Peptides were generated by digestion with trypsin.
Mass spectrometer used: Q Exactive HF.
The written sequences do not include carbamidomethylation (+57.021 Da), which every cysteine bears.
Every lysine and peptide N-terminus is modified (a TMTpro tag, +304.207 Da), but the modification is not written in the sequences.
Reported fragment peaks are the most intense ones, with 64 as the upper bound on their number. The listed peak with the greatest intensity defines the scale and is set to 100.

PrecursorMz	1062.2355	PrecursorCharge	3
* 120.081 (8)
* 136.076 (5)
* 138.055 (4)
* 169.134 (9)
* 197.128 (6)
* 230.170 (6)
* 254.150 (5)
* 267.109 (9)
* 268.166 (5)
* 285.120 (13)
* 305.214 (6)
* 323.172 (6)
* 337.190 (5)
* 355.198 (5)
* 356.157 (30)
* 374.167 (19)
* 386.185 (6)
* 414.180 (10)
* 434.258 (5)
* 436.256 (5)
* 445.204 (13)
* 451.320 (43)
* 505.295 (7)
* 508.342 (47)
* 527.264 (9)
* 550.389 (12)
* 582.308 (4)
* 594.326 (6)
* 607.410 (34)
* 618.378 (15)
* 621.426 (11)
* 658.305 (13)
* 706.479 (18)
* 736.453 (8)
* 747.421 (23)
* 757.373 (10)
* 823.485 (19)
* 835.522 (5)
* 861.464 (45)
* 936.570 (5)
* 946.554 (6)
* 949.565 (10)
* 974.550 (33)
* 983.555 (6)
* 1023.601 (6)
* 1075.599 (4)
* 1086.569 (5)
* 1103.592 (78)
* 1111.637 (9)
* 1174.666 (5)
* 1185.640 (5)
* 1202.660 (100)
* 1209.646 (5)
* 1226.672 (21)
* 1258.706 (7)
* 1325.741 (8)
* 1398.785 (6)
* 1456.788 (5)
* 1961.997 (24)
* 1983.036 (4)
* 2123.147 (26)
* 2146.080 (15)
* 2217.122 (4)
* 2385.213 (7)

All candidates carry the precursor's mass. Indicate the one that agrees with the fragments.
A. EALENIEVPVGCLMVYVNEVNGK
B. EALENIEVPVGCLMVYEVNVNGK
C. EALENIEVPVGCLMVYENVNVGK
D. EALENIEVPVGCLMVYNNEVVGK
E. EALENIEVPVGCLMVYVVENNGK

Answer: D (EALENIEVPVGCLMVYNNEVVGK). For the b and y ions, the match counts are 15 for A, 15 for B, 16 for C, 19 for D and 15 for E.

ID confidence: 0.99
Assigned peaks:
136.08 → imm Y
169.13 → int(VP-CO)
197.13 → int(VP)
254.15 → int(PVG)
305.21 → cleaved tag
414.18 → int(PVGC)
434.26 → b1
451.32 → y1
505.30 → b2
508.34 → y2
527.26 → int(PVGCL)
607.41 → y3
618.38 → b3
658.31 → int(PVGCLM)
706.48 → y4
747.42 → b4
835.52 → y5
861.46 → b5
946.55 → a6
949.57 → y6
974.55 → b6
1075.60 → a7
1086.57 → b7-NH3
1103.59 → b7
1174.67 → a8
1185.64 → b8-NH3
1202.66 → b8
1209.65 → y8-NH3
1226.67 → y8
1325.74 → y9
1398.79 → b10
1456.79 → y10
1983.04 → y15